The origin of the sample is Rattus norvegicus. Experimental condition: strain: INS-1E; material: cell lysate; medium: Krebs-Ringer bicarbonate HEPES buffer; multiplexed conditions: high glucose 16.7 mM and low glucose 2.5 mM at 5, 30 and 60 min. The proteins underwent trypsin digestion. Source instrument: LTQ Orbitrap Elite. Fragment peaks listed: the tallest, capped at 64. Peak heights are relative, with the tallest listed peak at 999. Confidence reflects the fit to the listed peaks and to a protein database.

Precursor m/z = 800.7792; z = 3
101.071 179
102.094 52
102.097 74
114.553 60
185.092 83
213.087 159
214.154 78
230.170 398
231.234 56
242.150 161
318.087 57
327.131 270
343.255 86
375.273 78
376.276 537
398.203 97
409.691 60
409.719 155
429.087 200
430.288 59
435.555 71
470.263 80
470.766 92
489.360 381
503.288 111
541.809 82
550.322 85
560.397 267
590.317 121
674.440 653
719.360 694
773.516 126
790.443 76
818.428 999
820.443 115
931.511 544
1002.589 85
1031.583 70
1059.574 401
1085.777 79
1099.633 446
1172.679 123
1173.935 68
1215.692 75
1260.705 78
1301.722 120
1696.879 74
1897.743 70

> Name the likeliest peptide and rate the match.
  (tmt)-IC(cam)SEVLQLEPDNVNALK(tmt) (very strong)

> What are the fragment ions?
101.071 -> Imm-Q | 185.092 -> internal PD-CO | 213.087 -> internal PD | 214.154 -> internal LQ-CO | 230.170 -> whole tag | 242.150 -> internal LQ | 327.131 -> internal PDN | 343.255 -> b1 | 376.276 -> y1 | 470.263 -> internal EVLQ | 489.360 -> y2 | 503.288 -> b2 | 541.809 -> y8-NH3^2 | 550.322 -> y8^2 | 560.397 -> y3 | 590.317 -> b3 | 674.440 -> y4 | 719.360 -> b4 | 773.516 -> y5 | 818.428 -> b5 | 931.511 -> b6 | 1002.589 -> y7 | 1031.583 -> a7 | 1059.574 -> b7 | 1099.633 -> y8

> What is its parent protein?
DnaJ homolog subfamily C member 3 (Dnajc3, Q9R0T3), residues 328 to 344.